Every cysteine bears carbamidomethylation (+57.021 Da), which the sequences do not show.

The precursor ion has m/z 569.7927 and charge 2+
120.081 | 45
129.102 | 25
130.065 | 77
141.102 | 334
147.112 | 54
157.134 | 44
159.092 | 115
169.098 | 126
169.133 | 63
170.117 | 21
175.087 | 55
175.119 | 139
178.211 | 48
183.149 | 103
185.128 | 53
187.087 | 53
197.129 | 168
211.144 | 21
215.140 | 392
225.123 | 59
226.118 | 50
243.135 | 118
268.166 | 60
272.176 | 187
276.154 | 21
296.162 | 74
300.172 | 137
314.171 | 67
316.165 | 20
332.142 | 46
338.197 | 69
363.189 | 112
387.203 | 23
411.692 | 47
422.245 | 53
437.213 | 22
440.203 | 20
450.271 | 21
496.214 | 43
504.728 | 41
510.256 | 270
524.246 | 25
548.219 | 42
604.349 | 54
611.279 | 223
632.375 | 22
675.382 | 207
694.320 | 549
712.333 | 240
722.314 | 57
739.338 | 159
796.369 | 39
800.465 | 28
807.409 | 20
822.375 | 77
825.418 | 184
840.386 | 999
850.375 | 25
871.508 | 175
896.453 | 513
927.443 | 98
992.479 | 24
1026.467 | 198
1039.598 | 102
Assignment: EIALW[Oxidation]FSEK
Assignment confidence: highly likely
Formula: C54H79N11O16; Explained intensity: 38%; Cleavages seen: 7 of 8; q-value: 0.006; Protein match: Nucleoside diphosphate kinase (LOC113492544, A0A7E5VC21); Protein positions: 153-161; Species: Trichoplusia ni; Order not shown by the fragments: E1-I2
Assignments:
120.081 | 45 (immonium F)
129.102 | 25 (y1-H2O)
130.065 | 77 (none)
141.102 | 334 (none)
147.112 | 54 (y1)
157.134 | 44 (none)
159.092 | 115 (immonium W)
169.098 | 126 (none)
169.133 | 63 (none)
170.117 | 21 (none)
175.087 | 55 (none)
175.119 | 139 (none)
178.211 | 48 (none)
183.149 | 103 (none)
185.128 | 53 (none)
187.087 | 53 (none)
197.129 | 168 (none)
211.144 | 21 (none)
215.140 | 392 (a2)
225.123 | 59 (b2-H2O)
226.118 | 50 (none)
243.135 | 118 (b2)
268.166 | 60 (none)
272.176 | 187 (none)
276.154 | 21 (y2)
296.162 | 74 (b3-H2O)
300.172 | 137 (none)
314.171 | 67 (b3)
316.165 | 20 (none)
332.142 | 46 (none)
338.197 | 69 (none)
363.189 | 112 (y3)
387.203 | 23 (int. ALW[Oxidation])
411.692 | 47 (none)
422.245 | 53 (none)
437.213 | 22 (none)
440.203 | 20 (none)
450.271 | 21 (none)
496.214 | 43 (none)
504.728 | 41 (none)
510.256 | 270 (y4)
524.246 | 25 (none)
548.219 | 42 (none)
604.349 | 54 (none)
611.279 | 223 (none)
632.375 | 22 (none)
675.382 | 207 (none)
694.320 | 549 (y5-H2O)
712.333 | 240 (y5)
722.314 | 57 (none)
739.338 | 159 (none)
796.369 | 39 (none)
800.465 | 28 (none)
807.409 | 20 (y6-H2O)
822.375 | 77 (none)
825.418 | 184 (y6)
840.386 | 999 (none)
850.375 | 25 (none)
871.508 | 175 (none)
896.453 | 513 (y7)
927.443 | 98 (none)
992.479 | 24 (b8)
1026.467 | 198 (none)
1039.598 | 102 (none)

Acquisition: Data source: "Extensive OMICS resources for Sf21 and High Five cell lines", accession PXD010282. The study covers Spodoptera frugiperda and Trichoplusia ni. Recorded for this sample: strain: High Five; material: cells; extract: tryptic peptides, high pH reversed-phase prefractionated; method: MaxQuant Andromeda peak list, HCD FTMS. The sample was digested using trypsin. The peak lists were processed by MaxQuant, which moves fragments of known charge to their 1+ m/z.